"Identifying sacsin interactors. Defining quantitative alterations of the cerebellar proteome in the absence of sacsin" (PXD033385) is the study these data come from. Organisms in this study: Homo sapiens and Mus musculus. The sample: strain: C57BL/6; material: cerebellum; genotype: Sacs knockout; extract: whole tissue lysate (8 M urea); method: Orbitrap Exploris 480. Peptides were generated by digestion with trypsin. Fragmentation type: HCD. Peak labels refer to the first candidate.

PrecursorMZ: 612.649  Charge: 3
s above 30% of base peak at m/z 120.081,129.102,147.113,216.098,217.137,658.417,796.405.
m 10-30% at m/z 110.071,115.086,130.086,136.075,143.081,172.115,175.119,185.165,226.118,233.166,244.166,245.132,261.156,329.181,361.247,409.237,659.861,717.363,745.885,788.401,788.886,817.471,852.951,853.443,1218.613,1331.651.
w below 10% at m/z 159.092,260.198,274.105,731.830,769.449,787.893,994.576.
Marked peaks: 147.113 (y1 +K), 261.156 (y2 +N), 659.861 (y12++), 717.363 (y13++ +D), 745.885 (y14++ +G), 796.405 (y15++ +T), 852.951 (y16++ +L), 245.132 (b2 +ML), 788.401 (b15++), 129.102 (y1-H2O), 130.086 (y1-NH3), 787.893 (y15-NH3++), 217.137 (a2), 274.105 (TGD internal), 120.081 (imm F)
Candidate: MLTGDTPVTRGDAFLNK, probability 0.90
PTMs: none | Theoretical neutral mass: 1834.9247 Da | Share of listed intensity explained: 51% | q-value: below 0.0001 | Source protein: Phospholipid-transporting ATPase ABCA1 (Abca1, P41233) | Location: 1958-1974 | Protein's organism: Mus musculus | Measured neutral mass: 1834.925 Da